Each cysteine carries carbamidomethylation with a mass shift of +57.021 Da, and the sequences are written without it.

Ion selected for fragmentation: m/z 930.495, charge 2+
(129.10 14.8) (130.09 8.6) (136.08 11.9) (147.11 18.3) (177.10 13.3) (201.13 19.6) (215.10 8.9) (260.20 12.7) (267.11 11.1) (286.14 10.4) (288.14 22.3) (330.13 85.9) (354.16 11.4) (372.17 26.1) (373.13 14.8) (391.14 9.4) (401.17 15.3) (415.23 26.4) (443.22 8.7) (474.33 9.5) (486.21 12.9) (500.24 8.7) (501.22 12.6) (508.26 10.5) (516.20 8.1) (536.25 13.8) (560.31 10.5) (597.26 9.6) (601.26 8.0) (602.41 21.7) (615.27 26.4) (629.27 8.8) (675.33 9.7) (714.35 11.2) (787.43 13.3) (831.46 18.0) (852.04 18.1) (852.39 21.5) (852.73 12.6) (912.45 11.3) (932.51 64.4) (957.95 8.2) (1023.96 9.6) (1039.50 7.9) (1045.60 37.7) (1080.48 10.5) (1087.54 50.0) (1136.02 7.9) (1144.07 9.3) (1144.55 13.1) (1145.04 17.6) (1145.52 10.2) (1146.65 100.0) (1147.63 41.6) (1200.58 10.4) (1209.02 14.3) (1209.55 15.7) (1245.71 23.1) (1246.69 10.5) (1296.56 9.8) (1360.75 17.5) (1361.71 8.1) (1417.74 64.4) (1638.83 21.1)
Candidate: VDDIGDVTITNDGATILK
Reliability: confident
Molecular formula: C79H134N20O31
Explained intensity: 43%
Cleavages seen: 12 of 17
From protein: T-complex protein 1 subunit alpha (TCP1, P17987)
Precursor neutral mass: 1858.975 Da
Specificity: one end was not made by the enzyme
Residues whose order the peaks leave open: V1-D2, N11-A14, T15-I16
Marked peaks: 147.11: y1, 260.20: y2, 474.33: y4, 831.46: y8, 932.51: y9, 1045.60: y10, 1146.65: y11, 1245.71: y12, 1360.75: y13, 215.10: b2, 330.13: b3, 443.22: b4, 500.24: b5, 615.27: b6, 129.10: y1-H2O, 130.09: y1-NH3, 597.26: b6-H2O, 201.13: int VT, 286.14: int DIG, 401.17: int DDIG

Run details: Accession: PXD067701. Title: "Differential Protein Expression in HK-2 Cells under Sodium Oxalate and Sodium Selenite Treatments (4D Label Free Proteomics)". The sample was prepared from Homo sapiens. Experimental condition: strain: HK-2; material: cells. enzyme=trypsin. Acquisition details: instrument Q Exactive, fragmentation HCD.